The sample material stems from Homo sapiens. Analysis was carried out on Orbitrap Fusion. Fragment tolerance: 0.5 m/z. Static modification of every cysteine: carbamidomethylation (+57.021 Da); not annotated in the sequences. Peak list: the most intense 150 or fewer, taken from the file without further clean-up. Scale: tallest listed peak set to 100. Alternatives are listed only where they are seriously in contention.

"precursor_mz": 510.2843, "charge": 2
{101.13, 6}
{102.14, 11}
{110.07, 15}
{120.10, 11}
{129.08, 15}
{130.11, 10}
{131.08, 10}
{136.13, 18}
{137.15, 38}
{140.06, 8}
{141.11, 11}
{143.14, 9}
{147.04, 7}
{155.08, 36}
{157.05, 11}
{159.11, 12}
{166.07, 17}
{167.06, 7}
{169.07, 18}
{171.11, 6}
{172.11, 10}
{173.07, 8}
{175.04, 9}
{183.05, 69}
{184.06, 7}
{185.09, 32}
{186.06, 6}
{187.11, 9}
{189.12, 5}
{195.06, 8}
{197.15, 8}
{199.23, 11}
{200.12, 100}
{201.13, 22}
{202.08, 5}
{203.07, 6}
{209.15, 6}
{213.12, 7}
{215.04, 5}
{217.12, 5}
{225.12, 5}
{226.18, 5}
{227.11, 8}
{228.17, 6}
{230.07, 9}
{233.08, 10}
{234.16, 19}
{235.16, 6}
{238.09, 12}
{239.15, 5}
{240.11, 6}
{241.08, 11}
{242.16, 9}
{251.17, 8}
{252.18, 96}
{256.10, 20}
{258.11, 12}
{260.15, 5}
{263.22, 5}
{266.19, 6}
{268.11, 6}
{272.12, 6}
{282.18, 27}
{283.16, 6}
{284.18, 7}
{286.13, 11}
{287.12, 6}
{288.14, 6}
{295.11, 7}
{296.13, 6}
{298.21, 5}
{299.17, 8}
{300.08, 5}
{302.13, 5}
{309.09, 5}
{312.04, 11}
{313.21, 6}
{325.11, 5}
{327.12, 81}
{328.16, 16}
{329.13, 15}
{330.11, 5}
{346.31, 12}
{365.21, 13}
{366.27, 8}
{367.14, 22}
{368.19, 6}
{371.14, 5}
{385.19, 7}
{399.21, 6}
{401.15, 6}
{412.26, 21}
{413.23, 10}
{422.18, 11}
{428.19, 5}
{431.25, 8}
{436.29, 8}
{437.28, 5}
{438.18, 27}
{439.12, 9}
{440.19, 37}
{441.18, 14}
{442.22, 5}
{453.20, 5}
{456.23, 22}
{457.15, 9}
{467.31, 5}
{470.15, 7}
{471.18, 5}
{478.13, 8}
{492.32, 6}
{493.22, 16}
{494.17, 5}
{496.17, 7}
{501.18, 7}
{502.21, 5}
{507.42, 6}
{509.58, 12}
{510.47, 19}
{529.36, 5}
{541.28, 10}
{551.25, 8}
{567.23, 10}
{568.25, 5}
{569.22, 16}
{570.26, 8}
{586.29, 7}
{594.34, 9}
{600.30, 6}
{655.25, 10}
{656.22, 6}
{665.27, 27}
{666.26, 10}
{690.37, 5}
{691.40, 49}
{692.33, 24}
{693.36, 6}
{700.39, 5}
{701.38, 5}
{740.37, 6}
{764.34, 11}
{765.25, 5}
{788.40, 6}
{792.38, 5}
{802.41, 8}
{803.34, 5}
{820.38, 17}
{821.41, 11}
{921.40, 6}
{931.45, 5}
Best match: AQEPSAAIPK[Label:13C(6)15N(2)] [99%]
Calculated mass: 1018.5539 Da
Explained intensity: 32%
Bond coverage: 8 of 9
From protein: Splicing factor 3A subunit 1 (SF3A1, Q15459)
Residues: 106-115
Stretches of unproven order: A1-Q2
Fragment matches: y1-18 = 137.15; y1 = 155.08; a2 = 172.11; b2-17 = 183.05; b2 = 200.12; y2-18 = 234.16; y2 = 252.18; b3-17 = 312.04; b3 = 329.13; y7(2+) = 346.31; y3 = 365.21; y4 = 436.29; b5-17 = 496.17; y5 = 507.42; b6-17 = 567.23; b6-17 isotope = 568.25; y6 = 594.34; b7 = 655.25; y7 = 691.40; y7 isotope = 692.33; y8-18 = 802.41; y8 = 820.38; y8 isotope = 821.41; y9-17 = 931.45